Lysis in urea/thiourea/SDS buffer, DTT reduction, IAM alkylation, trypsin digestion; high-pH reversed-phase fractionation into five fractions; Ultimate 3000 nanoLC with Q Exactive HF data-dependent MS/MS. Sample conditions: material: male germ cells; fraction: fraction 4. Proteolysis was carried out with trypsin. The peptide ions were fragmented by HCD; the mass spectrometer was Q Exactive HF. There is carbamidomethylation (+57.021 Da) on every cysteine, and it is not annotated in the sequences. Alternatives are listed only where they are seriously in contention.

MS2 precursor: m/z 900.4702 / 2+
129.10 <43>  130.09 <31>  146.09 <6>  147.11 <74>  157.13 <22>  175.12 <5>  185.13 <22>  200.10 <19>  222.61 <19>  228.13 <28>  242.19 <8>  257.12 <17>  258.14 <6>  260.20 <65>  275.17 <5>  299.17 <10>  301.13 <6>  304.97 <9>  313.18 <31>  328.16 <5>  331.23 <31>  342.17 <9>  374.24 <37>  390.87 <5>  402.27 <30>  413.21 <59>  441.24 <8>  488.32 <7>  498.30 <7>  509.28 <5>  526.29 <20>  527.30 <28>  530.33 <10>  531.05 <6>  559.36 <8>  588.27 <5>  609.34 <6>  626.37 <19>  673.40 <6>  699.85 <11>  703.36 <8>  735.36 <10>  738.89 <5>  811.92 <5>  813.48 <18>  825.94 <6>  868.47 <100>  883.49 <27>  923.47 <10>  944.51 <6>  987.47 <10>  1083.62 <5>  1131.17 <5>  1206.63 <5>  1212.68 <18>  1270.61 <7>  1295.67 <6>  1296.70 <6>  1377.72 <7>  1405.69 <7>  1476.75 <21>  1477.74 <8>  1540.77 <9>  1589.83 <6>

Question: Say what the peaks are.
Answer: 147.11 = y1, 260.20 = y2, 331.23 = y3, 402.27 = y4, 530.33 = y5, 813.48 = y8, 1083.62 = y10, 1212.68 = y11, 185.13 = b2, 313.18 = b3, 441.24 = b4, 588.27 = b5, 987.47 = b8, 1270.61 = b11, 699.85 = b12^2+, 735.36 = b13^2+, 1540.77 = b14, 129.10 = y1-H2O, 130.09 = y1-NH3, 242.19 = y2-H2O, 923.47 = b8-CH4SO, 1476.75 = b14-CH4SO, 1589.83 = b15-CH4SO, 157.13 = a2, 868.47 = precursor-CH4SO^2+, 299.17 = internal-VQA

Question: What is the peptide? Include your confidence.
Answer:
* LAQQM[+15.9949]ENRPSVQAALK: almost certain, 99%